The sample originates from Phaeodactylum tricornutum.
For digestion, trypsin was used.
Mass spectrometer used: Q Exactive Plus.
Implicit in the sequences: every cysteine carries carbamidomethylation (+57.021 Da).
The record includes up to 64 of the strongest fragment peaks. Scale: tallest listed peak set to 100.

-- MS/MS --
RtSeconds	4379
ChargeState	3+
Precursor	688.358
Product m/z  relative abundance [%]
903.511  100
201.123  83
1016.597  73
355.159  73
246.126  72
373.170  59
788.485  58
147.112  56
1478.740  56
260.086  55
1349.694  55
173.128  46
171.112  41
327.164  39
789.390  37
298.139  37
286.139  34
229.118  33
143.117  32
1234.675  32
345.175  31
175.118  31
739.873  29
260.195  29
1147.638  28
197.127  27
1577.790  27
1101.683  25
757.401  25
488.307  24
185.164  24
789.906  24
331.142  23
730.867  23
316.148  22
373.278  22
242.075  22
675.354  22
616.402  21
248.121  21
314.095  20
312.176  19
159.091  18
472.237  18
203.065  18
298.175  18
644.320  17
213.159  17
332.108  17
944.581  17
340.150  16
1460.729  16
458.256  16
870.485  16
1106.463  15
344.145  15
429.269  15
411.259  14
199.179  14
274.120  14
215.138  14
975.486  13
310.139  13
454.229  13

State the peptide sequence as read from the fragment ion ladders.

Given a precursor m/z of 688.358 and a charge of 3+, the neutral mass equals 2062.052 Da.

y series | from C-terminus | start H2O + H+ (19.018):
y1 147.112: +128.094 = K
y2 260.195: +113.083 = L/I
y3 373.278: +113.083 = L/I
y4 488.307: +115.029 = D
y5 616.402: +128.095 = K
y7 788.485: +172.083 = possibly A + T (order not shown)
y8 903.511: +115.026 = D
y9 1016.597: +113.086 = L/I
y10 1147.638: +131.041 = M
y11 1234.675: +87.037 = S
y12 1349.694: +115.019 = D
y13 1478.740: +129.046 = E
y14 1577.790: +99.050 = V
What is left from the last y ion to MH+: 485.27 = a gap (residues unknown)

b series, reading in from the N-terminus, initial value a proton (1.007):
b2 171.112: +170.105 = possibly A + V, or G + L/I (order not shown)
b3 286.139: +115.027 = D
b4 373.170: +87.031 = S

From b 373.170, y 1577.790 and the neutral mass: 113.11 = L/I

What the steps support is [gap 170.105]DSLVEDSMLD[gap 172.083]KDLLK; they leave the rest open. Read L as L or I.

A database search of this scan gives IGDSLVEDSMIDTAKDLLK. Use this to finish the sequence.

IG weighs 170.106, for the gap of 170.105.
TA weighs 172.085, for the gap of 172.083.
The peptide's calculated mass is 2062.050 Da.

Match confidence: confident, 99%
Peak annotations: 903.51 is y8; 201.12 is int. SL; 1016.60 is y9; 355.16 is b4-H2O; 373.17 is b4; 788.49 is y7; 147.11 is y1; 1478.74 is y13; 260.09 is int. GDS; 1349.69 is y12; 173.13 is int. SL-CO; 171.11 is b2; 298.14 is int. DSL-H2O; 286.14 is b3; 229.12 is int. VE; 143.12 is a2; 1234.68 is y11; 345.18 is a4; 739.87 is y13++; 260.20 is y2; 1147.64 is y10; 1577.79 is y14; 488.31 is y4; 185.16 is int. LV-CO; 730.87 is y13-H2O++; 316.15 is int. DSL; 373.28 is y3; 242.08 is int. GDS-H2O; 675.35 is y12++; 616.40 is y5; 314.10 is int. EDS-H2O; 203.07 is int. DS; 213.16 is int. LV; 332.11 is int. EDS; 1460.73 is y13-H2O; 344.15 is int. VED; 975.49 is y18++